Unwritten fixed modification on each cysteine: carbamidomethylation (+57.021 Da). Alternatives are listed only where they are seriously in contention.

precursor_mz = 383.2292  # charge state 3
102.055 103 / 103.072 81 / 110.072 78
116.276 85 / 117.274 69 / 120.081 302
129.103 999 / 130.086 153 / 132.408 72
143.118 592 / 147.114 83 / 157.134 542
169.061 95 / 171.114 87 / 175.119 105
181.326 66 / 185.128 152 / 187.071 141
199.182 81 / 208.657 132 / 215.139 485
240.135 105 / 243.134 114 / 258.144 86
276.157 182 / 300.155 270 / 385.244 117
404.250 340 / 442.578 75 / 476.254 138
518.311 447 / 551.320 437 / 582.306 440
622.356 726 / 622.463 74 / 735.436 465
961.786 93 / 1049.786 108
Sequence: LEGLLAFKEK, 99%
Theoretical neutral mass: 1146.6649 Da | Precursor error: +0.8 ppm | Share of listed intensity explained: 74% | Bonds covered: 8 of 9 | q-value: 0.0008 | Protein match: Methylglutaconyl-CoA hydratase, mitochondrial (AUH, Q13825)
Annotation:
y1-H2O: 129.103
y5: 622.356
int GL-CO: 143.118
int LA-CO: 157.134
a2: 215.139
y6: 735.436
y4: 551.320
y3: 404.250
F immonium: 120.081
b3: 300.155
y2: 276.157
y1-NH3: 130.086
int LA: 185.128
int EG: 187.071
int AFKE: 476.254
b2: 243.134
E immonium: 102.055
int EG-H2O: 169.061
int GL: 171.114
y2-H2O: 258.144
y1: 147.114

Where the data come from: The sample analysed here came from Homo sapiens. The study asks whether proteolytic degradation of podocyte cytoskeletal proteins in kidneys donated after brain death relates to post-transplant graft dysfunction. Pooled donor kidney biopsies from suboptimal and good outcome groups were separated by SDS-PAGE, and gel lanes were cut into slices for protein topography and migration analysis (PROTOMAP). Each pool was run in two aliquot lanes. The sample: run type: fraction series; material: kidney cortex biopsy, pooled; fraction: gel slice 18. The proteins were cleaved with trypsin. Instrument | Q Exactive HF.